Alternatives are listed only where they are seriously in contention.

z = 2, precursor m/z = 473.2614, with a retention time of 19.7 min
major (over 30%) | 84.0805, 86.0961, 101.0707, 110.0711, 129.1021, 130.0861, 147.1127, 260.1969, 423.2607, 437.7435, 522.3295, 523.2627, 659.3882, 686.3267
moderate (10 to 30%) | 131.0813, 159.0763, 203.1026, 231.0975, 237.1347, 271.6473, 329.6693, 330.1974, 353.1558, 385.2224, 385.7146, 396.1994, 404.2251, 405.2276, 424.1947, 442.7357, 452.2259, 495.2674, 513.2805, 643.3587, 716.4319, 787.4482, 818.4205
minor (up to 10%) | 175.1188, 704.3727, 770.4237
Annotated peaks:
  84.0805 Imm-K-NH3
  86.0961 Imm-L/I
  101.0707 Imm-Q
  110.0711 Imm-H
  129.1021 y1-H2O
  130.0861 y1-NH3
  131.0813 a2
  147.1127 y1
  159.0763 b2
  237.1347 internal HV
  260.1969 y2
  330.1974 y5^2
  353.1558 internal SQH
  385.7146 y6-NH3^2
  396.1994 a4
  423.2607 y3
  424.1947 b4
  437.7435 y7^2
  452.2259 internal SQHV
  495.2674 a5
  513.2805 internal HVYL
  522.3295 y4
  523.2627 b5
  659.3882 y5
  686.3267 b6
  770.4237 y6-NH3
  787.4482 y6
Proposed peptides: {"ASQHVYLK": 0.99}
PTMs: none; Error: +0.3 ppm; Cleavages seen: 7 of 7; Observed mass: 944.508 Da; Cleavage: one end was not made by the enzyme

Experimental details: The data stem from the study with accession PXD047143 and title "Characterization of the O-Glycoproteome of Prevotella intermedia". The sample was sourced from Prevotella intermedia ATCC 25611 = DSM 20706. Conditions of this sample: strain: ATCC 25611. The digesting enzyme was trypsin. Note that the instrument was Orbitrap Fusion Lumos.